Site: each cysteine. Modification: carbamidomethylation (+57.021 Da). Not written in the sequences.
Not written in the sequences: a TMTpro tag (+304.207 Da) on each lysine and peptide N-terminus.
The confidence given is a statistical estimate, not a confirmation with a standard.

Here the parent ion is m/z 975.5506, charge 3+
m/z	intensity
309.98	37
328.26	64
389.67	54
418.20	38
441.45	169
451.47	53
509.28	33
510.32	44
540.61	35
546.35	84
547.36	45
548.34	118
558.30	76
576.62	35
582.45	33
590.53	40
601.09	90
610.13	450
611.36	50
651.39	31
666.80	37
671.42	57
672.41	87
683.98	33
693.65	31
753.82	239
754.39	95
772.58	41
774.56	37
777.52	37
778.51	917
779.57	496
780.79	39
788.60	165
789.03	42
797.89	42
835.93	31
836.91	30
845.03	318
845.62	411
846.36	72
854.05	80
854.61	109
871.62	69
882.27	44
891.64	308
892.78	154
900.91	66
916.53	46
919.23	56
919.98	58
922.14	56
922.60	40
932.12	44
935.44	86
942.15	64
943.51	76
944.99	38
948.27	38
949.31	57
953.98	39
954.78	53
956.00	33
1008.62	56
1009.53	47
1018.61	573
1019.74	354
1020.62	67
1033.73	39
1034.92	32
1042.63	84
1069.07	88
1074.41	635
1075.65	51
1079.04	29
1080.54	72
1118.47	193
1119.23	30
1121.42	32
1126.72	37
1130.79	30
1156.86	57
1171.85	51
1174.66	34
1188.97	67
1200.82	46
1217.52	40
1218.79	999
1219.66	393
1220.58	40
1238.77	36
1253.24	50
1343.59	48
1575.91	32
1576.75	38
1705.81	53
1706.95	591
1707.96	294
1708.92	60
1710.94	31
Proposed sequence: QLPEFVPLDYSIPTEIPVMK [99%]
Mods: only the fixed ones; Elemental formula: C125[13C]14H220N24[15N]4O37S; Monoisotopic mass: 2923.6266 Da; Mass error: +1.2 ppm; Matched intensity: 62%; Bond coverage: 10 of 19; Protein match: Large ribosomal subunit protein mL65 (Mrps30, Q9D0G0); Position in protein: 240-259; Organism: Mus musculus
Fragment assignments: y1+ 451.47 | b2+ 546.35 | y2+ 582.45 | y8++ 610.13 | b9++ 672.41 | b10++ 753.82 | b4+ 772.58 | y4+ 778.51 | y4+ 13C 779.57 | b11-H2O++ 788.60 | b12-H2O++ 845.03 | b12++ 854.05 | y5+ 891.64 | y5+ 13C 892.78 | y14++ 953.98 | b6+ 1018.61 | b6+ 13C 1019.74 | b16++ 1074.41 | y8+ 1218.79 | y8+ 13C 1219.66 | b11-H2O+ 1575.91 | b12+ 1706.95 | b12+ 13C 1707.96

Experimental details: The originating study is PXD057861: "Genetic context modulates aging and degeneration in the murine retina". Species: Mus musculus. Experimental condition: material: retina; mixed conditions: nine mouse strains at 4, 12 and 18 months, both sexes, plus pooled carrier channel. The proteins underwent trypsin digestion. Fragment spectra were generated by CID and measured on Orbitrap Eclipse. Fragment masses are of low resolution, good to about 0.5 m/z.